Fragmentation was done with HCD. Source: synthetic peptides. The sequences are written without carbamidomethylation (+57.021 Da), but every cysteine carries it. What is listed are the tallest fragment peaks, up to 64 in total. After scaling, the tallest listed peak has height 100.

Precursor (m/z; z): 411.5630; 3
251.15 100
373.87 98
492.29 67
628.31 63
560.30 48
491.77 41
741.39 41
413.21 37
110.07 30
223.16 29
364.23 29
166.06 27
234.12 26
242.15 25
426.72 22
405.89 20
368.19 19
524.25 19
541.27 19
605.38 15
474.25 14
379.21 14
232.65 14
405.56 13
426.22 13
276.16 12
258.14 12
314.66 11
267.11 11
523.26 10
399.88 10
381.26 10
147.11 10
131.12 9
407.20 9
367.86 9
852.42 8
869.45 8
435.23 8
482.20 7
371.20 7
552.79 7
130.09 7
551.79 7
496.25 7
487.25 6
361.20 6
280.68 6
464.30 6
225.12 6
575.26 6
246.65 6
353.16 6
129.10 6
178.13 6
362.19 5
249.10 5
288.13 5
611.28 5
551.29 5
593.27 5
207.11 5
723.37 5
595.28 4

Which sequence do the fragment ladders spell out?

Given a precursor m/z of 411.5630 and a charge of 3+, the neutral mass equals 1231.667 Da.

y series read C-terminus first; origin at water plus a proton (19.018):
y1 147.11: +128.09 = K
y2 276.16: +129.05 = E
y3 413.21: +137.05 = H
y4 541.27: +128.06 = Q
y5 628.31: +87.04 = S
y6 741.39: +113.08 = L/I
y7 869.45: +128.06 = Q
Remainder from the last y ion to MH+: 363.22 = an unassigned stretch

Take a proton (1.007) as the start and read the b series from the N-terminus:
b2 251.15: +250.14 = possibly H + L/I
b3 364.23: +113.08 = L/I
b4 492.29: +128.06 = Q
b5 605.38: +113.09 = L/I

These steps get as far as {250.14}LQLSQHEK, leaving the gaps open. Mass does not tell L from I, so L stands for either.

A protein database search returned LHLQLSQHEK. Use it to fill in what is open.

250.14 = LH (calculated 250.143)
Calculated mass 1231.667 Da; observed 1231.667 Da.

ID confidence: near certain
Ion assignments: y1+ = 147.11, y2+ = 276.16, y3+ = 413.21, y3++ = 207.11, y4+ = 541.27, y5+ = 628.31, y5++ = 314.66, y6+ = 741.39, y6++ = 371.20, y7+ = 869.45, y7++ = 435.23, y8++ = 491.77, y9++ = 560.30, y9+++ = 373.87, b2+ = 251.15, b3+ = 364.23, b4+ = 492.29, b4++ = 246.65, b5+ = 605.38, y1-H2O+ = 129.10, y1-NH3+ = 130.09, y2-H2O+ = 258.14, y4-H2O+ = 523.26, y4-NH3+ = 524.25, y5-NH3+ = 611.28, y6-H2O++ = 362.19, y7-NH3+ = 852.42, y7-H2O++ = 426.22, y7-NH3++ = 426.72, y9-H2O++ = 551.29, y9-NH3++ = 551.79, a2+ = 223.16, a4+ = 464.30, p-H2O+++ = 405.56, p-NH3+++ = 405.89, LQ internal = 242.15, HE-H2O internal = 249.10, HE internal = 267.11, SQH internal = 353.16, HLQ internal = 379.21, SQHE internal = 482.20, Imm-H = 110.07